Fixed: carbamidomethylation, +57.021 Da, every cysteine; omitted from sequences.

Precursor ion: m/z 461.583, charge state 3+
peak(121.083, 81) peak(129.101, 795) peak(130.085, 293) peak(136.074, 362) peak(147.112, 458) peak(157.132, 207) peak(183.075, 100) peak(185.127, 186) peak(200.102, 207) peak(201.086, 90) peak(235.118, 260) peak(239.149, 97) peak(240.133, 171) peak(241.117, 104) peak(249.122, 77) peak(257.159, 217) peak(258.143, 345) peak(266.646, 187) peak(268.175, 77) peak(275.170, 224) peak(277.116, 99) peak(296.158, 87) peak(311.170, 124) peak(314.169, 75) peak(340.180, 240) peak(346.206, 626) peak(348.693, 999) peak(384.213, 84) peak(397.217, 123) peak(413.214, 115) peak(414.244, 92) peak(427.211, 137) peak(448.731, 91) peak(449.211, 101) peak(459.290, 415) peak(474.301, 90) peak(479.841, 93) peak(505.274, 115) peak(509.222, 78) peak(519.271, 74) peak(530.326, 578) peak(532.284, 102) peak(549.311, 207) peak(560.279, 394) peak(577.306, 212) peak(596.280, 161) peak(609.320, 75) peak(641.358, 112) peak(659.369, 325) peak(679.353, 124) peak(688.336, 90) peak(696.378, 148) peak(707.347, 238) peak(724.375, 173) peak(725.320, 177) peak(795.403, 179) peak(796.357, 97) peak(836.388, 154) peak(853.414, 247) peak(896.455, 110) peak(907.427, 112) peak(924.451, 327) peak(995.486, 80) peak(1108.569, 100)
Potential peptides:
1) KREYFEALAQK, very high, 99%
Modifications: none
Matched intensity: 70%
Bonds covered: 8 of 10
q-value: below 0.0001
Protein match: alanine dehydrogenase (Fjoh_2909, A5FFU7)
Order not fixed by the main ion series: K1-E3
Assignments:
y1-H2O 129.101
y1-NH3 130.085
Imm-Y 136.074
y1 147.112
int(AL-CO) 157.132
int(EA-H2O) 183.075
int(AL) 185.127
int(AQ) 200.102
int(EA) 201.086
int(FE-CO) 249.122
y2-H2O 257.159
y2-NH3 258.143
b2-NH3 268.175
y2 275.170
int(FE) 277.116
int(EAL-H2O) 296.158
int(EAL) 314.169
y3 346.206
b3-NH3 397.217
b3 414.244
b6²⁺ 427.211
int(REY) 449.211
y4 459.290
b8²⁺ 519.271
y5 530.326
a4 549.311
b4-NH3 560.279
b4 577.306
int(REYF) 596.280
y6-H2O 641.358
y6 659.369
a5 696.378
b5-NH3 707.347
b5 724.375
b6-NH3 836.388
b6 853.414
a7 896.455
b7-NH3 907.427
b7 924.451
b9 1108.569

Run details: Species: Flavobacterium johnsoniae UW101. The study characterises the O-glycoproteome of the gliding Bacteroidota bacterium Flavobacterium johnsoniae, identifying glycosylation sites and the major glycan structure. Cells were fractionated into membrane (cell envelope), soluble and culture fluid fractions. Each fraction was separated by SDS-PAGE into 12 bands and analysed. Sample conditions: strain: UW101; material: soluble fraction; extract: SDS-PAGE gel bands, trypsin digest. Proteins were subjected to digestion with trypsin. The instrument used was Orbitrap Fusion Lumos.